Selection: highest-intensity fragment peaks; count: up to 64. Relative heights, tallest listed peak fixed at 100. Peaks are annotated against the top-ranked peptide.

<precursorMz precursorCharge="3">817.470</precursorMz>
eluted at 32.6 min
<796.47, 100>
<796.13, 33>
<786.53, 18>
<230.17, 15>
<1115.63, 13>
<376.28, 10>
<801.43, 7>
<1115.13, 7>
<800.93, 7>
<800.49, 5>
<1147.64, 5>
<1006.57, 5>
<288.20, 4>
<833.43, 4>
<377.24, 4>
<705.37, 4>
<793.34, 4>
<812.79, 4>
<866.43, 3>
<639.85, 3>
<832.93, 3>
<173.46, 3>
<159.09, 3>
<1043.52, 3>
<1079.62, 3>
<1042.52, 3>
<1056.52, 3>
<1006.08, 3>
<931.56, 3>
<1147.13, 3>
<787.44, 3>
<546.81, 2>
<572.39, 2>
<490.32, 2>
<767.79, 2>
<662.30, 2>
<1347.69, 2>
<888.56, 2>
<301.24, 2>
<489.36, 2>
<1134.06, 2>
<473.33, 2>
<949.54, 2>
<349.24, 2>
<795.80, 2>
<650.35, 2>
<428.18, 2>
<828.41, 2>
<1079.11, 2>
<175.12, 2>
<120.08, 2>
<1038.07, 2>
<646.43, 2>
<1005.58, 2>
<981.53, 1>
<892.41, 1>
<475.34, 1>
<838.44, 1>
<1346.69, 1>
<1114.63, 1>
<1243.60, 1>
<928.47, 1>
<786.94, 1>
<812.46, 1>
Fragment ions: 376.28: y1 | 489.36: y2 | 786.53: y5 | 572.39: y6(2+) | 377.24: b1 | 490.32: b2 | 650.35: b3 | 866.43: b5 | 832.93: b9(2+) | 1243.60: b8-CH4SO | 349.24: a1 | 838.44: a5 | 796.13: precursor-CH4SO(3+) | 120.08: F immonium | 230.17: intact tag | 833.43: b9(2+) M+1
Ranked matches: {"(tmt)-FLC(cam)SEM(ox)FFK(tmt)PSLIK(tmt)": 0.99}
Calculated mass: 2449.3722 Da; Explained intensity: 31%; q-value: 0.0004; Protein: Actin-like protein 7A (ACTL7A, Q9Y615); Species: Homo sapiens; Stretches of unproven order: S4-E5, M6-F8, P10-L12

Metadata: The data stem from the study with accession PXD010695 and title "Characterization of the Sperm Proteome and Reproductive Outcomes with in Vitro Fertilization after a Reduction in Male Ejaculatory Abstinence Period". Sample organism: Homo sapiens. Recorded for this sample: material: sperm from semen; clinical group: normal. The protease here was trypsin. The measurements used Orbitrap Fusion as the mass spectrometer and HCD for fragmentation.